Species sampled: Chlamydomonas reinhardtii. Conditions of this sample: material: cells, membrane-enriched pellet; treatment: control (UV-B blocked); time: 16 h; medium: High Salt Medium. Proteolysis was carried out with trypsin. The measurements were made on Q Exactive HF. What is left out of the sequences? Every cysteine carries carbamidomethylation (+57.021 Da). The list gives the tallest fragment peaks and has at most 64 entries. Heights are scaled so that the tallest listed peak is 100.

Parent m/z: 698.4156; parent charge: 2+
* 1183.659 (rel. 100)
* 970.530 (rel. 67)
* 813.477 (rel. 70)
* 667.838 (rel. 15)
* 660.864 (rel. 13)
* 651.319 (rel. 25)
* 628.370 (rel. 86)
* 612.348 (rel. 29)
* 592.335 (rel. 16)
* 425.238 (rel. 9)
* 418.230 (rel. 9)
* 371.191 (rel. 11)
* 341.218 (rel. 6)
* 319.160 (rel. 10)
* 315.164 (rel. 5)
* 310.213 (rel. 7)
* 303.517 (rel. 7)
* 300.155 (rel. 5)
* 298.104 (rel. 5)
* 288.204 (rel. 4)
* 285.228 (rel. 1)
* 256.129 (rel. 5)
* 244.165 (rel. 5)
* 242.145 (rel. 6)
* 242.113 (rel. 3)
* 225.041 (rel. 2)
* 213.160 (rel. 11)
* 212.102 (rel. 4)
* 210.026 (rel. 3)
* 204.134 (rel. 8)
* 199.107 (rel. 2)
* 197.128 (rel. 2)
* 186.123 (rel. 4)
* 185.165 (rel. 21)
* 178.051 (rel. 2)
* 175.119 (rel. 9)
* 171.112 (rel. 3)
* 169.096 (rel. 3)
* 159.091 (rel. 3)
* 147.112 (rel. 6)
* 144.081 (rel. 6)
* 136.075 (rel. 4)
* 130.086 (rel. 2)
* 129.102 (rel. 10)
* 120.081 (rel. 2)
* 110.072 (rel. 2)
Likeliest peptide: IVAGLEGKPLVDGK
Chance of being right: 0.99
Elemental formula: C63H110N16O19
Calculated monoisotopic mass: 1394.8133 Da
Error: +2.4 ppm
Cleavages seen: 8 of 13
Source protein: AAA+ ATPase domain-containing protein (CHLRE_17g720050v5, A8J6C7)
Species: Chlamydomonas reinhardtii
Measured neutral mass: 1394.817 Da
Order taken from the database: I1-V2, A3-G4, L5-E6, G7-K8, P9-L10
Labelled peaks:
* 1183.659 (rel. 100) [y12]
* 970.530 (rel. 67) [?]
* 813.477 (rel. 70) [y8]
* 667.838 (rel. 15) [?]
* 660.864 (rel. 13) [?]
* 651.319 (rel. 25) [?]
* 628.370 (rel. 86) [y6]
* 612.348 (rel. 29) [?]
* 592.335 (rel. 16) [y12++]
* 425.238 (rel. 9) [int PLVD]
* 418.230 (rel. 9) [y4]
* 371.191 (rel. 11) [int AGLE]
* 341.218 (rel. 6) [b4]
* 319.160 (rel. 10) [y3]
* 315.164 (rel. 5) [int EGK]
* 310.213 (rel. 7) [int PLV]
* 303.517 (rel. 7) [?]
* 300.155 (rel. 5) [int GLE]
* 298.104 (rel. 5) [?]
* 288.204 (rel. 4) [?]
* 285.228 (rel. 1) [?]
* 256.129 (rel. 5) [?]
* 244.165 (rel. 5) [?]
* 242.145 (rel. 6) [?]
* 242.113 (rel. 3) [?]
* 225.041 (rel. 2) [?]
* 213.160 (rel. 11) [b2]
* 212.102 (rel. 4) [?]
* 210.026 (rel. 3) [?]
* 204.134 (rel. 8) [y2]
* 199.107 (rel. 2) [?]
* 197.128 (rel. 2) [?]
* 186.123 (rel. 4) [y2-H2O]
* 185.165 (rel. 21) [a2]
* 178.051 (rel. 2) [?]
* 175.119 (rel. 9) [?]
* 171.112 (rel. 3) [int VA]
* 169.096 (rel. 3) [?]
* 159.091 (rel. 3) [?]
* 147.112 (rel. 6) [y1]
* 144.081 (rel. 6) [?]
* 136.075 (rel. 4) [?]
* 130.086 (rel. 2) [y1-NH3]
* 129.102 (rel. 10) [y1-H2O]
* 120.081 (rel. 2) [?]
* 110.072 (rel. 2) [?]